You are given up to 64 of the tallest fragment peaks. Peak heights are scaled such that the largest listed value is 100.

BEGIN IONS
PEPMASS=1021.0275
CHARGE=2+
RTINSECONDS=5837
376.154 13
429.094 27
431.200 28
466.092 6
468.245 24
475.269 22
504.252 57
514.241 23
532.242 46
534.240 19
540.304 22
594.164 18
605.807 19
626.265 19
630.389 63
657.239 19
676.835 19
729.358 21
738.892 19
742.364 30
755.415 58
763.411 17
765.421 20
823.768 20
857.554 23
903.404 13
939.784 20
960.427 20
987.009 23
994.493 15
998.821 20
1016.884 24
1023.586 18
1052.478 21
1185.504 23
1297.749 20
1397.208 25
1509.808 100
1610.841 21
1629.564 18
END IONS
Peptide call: [-17.0265]-QVGYTPDYMFLLQTILR
Assignment confidence: fairly confident, 90%
Mass error: +0.7 ppm
Intensity explained: 38%
Cleavages seen: 5 of 16
Neutral mass: 2040.040 Da
Annotated peaks:
* 630.39 = y5
* 1297.75 = y10
* 1509.81 = y12 +PD
* 755.42 = y12(2+)
* 1610.84 = y13 +T
* 431.20 = b4
* 532.24 = b5 +T
* 1185.50 = b10
* 514.24 = b5-H2O
* 376.15 = int. PDY

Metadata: The specimen is from Arabidopsis thaliana. Proteolysis was carried out with trypsin. The mass spectrometer was maXis.